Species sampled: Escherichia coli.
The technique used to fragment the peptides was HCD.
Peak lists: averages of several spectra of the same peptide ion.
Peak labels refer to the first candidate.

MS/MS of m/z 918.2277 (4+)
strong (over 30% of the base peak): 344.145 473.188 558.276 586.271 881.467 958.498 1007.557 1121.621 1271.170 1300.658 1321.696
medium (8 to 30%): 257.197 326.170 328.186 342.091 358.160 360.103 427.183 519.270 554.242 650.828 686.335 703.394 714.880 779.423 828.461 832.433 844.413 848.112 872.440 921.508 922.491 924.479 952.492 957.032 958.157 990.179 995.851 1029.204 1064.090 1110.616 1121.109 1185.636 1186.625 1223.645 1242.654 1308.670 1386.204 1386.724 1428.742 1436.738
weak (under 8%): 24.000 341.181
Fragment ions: y5 = 519.27; y7 +AL = 703.39; y8 +E = 832.43; y12^2 = 650.83; y13 +K = 1428.74; y13^2 = 714.88; y15^2 +VK = 828.46; y17^2 +SV = 921.51; y18^2 +A = 957.03; y19^2 +T = 1007.56; y20^2 +L = 1064.09; y21^2 +N = 1121.11; y23^2 +NE = 1242.65; y24^2 +G = 1271.17; y25^2 +T = 1321.70; y25^3 = 881.47; y26^2 +E = 1386.20; y26^3 = 924.48; y27^2 +T = 1436.74; y27^3 = 958.16; y28^3 +I = 995.85; b3 +IED = 358.16; b4 +D = 473.19; b5 +I = 586.27; b22^2 = 1185.64; a5 = 558.28; int. KK = 257.20; int. DIV = 328.19; int. EDD-H2O = 342.09; int. DDI = 344.15; int. EDD = 360.10; y27^3 iso1 = 958.50; y21^2 iso1 = 1121.62; y26^2 iso1 = 1386.72
Hits:
  IEDDIVITETGNENLTASVVKKPEEIEALMAAAR (prob. 99%)
Modifications: none | Cleavages seen: 20 of 33 | Order not fixed by the main ion series: I1-D3, N12-E13, S18-V19, V20-K21, P23-I26, A28-L29, M30-R34